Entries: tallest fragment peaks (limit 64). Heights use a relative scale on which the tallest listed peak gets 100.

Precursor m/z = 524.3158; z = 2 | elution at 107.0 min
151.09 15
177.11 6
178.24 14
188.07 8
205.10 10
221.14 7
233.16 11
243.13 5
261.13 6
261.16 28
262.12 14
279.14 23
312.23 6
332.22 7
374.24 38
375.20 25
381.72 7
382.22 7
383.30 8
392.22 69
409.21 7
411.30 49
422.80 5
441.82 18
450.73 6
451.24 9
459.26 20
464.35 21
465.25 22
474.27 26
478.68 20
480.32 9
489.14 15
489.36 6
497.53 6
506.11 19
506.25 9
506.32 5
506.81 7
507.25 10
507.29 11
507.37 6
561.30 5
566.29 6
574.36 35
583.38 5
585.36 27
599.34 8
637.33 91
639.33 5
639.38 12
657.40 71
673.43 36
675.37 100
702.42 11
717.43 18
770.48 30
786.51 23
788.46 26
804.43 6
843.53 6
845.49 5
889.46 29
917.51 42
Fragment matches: 205.10 (y(1) +W) | 262.12 (y(2) +G) | 375.20 (y(3) +I) | 474.27 (y(4) +V) | 637.33 (y(5) +Y) | 312.23 (b(3) +VVL) | 411.30 (b(4) +V) | 574.36 (b(5) +Y) | 673.43 (b(6) +V) | 786.51 (b(7) +I) | 843.53 (b(8) +G) | 383.30 (a(4))
Peptide call: VVLVYVIGW (probable, 90%); else LILAYVIGW (outside chance, 5%)
More than one sequence is compatible with the scan.
Modifications: none
Formula: C54H82N10O11
Calculated mass: 1046.6165 Da
Bonds covered: 6 of 8
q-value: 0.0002
Organism: Homo sapiens
Residues the ladder does not order: V1-L3

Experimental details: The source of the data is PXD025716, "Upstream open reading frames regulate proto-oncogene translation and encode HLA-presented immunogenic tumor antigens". The sample originates from Homo sapiens. Conditions of this sample: material: CD34-enriched hematopoietic progenitor cells from mobilized blood; clinical group: benign (no hematological malignancy); extract: HLA class I peptides (W6/32 immunoaffinity); method: nano-LC-MS/MS, Orbitrap Fusion Lumos, CID, positive. Digestion: none; peptides measured without protease treatment. Fragmentation = CID.